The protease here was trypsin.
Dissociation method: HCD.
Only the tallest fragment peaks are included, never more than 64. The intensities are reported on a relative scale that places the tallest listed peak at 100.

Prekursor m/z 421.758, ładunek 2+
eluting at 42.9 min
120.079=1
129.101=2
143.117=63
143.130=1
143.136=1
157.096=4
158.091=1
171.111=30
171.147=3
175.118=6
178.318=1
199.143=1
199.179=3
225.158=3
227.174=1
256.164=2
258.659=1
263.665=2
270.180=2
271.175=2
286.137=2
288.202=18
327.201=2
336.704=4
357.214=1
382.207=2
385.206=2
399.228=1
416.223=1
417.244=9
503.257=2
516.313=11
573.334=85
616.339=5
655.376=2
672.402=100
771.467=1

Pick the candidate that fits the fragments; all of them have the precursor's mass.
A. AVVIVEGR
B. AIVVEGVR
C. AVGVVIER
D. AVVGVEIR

The peptide is AVVGVEIR (D).

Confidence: confident, 99%
Fragment ions: 129.101 (int. VG-CO); 143.117 (a2); 157.096 (int. VG); 158.091 (y1-NH3); 171.111 (b2); 171.147 (int. VV-CO); 175.118 (y1); 199.143 (int. VV); 256.164 (int. VVG); 258.659 (y4++); 270.180 (b3); 271.175 (y2-NH3); 286.137 (int. GVE); 288.202 (y2); 327.201 (b4); 336.704 (y6++); 385.206 (int. VGVE); 399.228 (y3-H2O); 417.244 (y3); 516.313 (y4); 573.334 (y5); 655.376 (y6-NH3); 672.402 (y6); 771.467 (y7)